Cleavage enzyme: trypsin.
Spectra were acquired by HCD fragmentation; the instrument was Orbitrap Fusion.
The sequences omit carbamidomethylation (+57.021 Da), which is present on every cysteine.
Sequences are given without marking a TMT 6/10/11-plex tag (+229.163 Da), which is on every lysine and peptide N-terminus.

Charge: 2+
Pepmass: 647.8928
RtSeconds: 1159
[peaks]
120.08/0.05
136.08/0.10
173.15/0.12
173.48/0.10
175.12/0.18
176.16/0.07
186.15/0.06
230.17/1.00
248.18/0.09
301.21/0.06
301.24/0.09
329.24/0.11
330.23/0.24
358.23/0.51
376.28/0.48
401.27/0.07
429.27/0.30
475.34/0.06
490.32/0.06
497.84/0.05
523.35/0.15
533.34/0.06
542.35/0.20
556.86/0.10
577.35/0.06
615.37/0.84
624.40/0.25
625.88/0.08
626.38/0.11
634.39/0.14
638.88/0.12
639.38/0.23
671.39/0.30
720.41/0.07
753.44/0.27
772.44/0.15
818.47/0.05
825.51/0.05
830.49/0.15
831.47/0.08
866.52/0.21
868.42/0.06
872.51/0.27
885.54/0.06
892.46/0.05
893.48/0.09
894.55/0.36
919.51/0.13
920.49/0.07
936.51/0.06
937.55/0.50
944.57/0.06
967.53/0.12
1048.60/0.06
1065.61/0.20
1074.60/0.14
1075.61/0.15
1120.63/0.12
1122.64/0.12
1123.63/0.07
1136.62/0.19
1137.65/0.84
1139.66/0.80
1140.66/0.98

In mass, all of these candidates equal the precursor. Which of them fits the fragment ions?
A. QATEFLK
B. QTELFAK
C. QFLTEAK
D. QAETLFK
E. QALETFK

Pick E, QALETFK. Matches among the b and y ions: 6 for A, 4 for B, 4 for C, 8 for D and 12 for E.

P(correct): 0.99
Peak labels:
| m/z | ion |
|---|---|
| 120.08 | Imm-F |
| 230.17 | whole tag |
| 330.23 | a1+ |
| 358.23 | b1+ |
| 376.28 | y1+ |
| 401.27 | a2+ |
| 429.27 | b2+ |
| 523.35 | y2+ |
| 542.35 | b3+ |
| 624.40 | y3+ |
| 638.88 | prec-H2O++ |
| 639.38 | prec-NH3++ |
| 671.39 | b4+ |
| 753.44 | y4+ |
| 772.44 | b5+ |
| 866.52 | y5+ |
| 919.51 | b6+ |
| 937.55 | y6+ |